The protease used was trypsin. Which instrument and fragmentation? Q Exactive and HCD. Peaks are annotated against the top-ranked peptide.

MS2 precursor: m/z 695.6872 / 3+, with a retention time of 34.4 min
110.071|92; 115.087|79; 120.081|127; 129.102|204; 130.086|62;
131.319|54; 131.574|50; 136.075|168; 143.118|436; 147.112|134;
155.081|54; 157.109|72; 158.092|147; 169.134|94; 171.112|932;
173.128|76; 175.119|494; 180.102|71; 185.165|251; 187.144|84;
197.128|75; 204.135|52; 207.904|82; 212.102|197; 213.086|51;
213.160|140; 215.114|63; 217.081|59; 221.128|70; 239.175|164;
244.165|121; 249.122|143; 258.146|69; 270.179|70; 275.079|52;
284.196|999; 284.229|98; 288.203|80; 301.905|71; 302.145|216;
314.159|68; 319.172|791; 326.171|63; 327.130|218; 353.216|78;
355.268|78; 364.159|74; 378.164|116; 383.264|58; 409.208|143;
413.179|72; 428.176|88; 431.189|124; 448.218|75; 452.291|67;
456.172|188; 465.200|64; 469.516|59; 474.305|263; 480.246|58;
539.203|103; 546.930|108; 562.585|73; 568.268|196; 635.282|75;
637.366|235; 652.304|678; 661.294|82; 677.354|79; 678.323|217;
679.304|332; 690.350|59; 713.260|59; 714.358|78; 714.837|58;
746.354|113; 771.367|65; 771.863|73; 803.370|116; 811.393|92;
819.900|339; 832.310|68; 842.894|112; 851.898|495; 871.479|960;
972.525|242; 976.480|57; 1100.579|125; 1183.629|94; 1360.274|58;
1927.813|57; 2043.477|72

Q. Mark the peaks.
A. H immonium = 110.071, Y immonium = 136.075, a2 = 143.118, y1-18 = 157.109, y1-17 = 158.092, VP-28 internal = 169.134, b2 = 171.112, y1 = 175.119, VI-28 internal = 185.165, VP internal = 197.128, PN internal = 212.102, VI internal = 213.160, b3 = 284.196, y2 = 288.203, PND internal = 327.130, a4 = 355.268, b4 = 383.264, PNDE internal = 456.172, y4 = 474.305, y5 = 637.366, y12^2+ = 746.354, y13-64^2+ = 771.367, y13-64^2+ iso1 = 771.863, y13^2+ = 803.370, y14-64^2+ = 819.900, y14-18^2+ = 842.894, y14^2+ = 851.898, y7 = 871.479, y8 = 972.525, y9 = 1100.579

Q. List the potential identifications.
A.
1) AVIVPNDEM(ox)QTPHYSVLR: 99%

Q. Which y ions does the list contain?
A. y1, y2, y4, y5, y7, y8, y9, y12, y13 and y14.

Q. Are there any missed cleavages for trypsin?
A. No missed cleavages.

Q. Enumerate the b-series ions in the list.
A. b2, b3 and b4.

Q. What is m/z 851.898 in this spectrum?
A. Peak m/z 851.898 -> y14^2+: the last 14 residues (PNDEMQTPHYSVLR), charge 2+.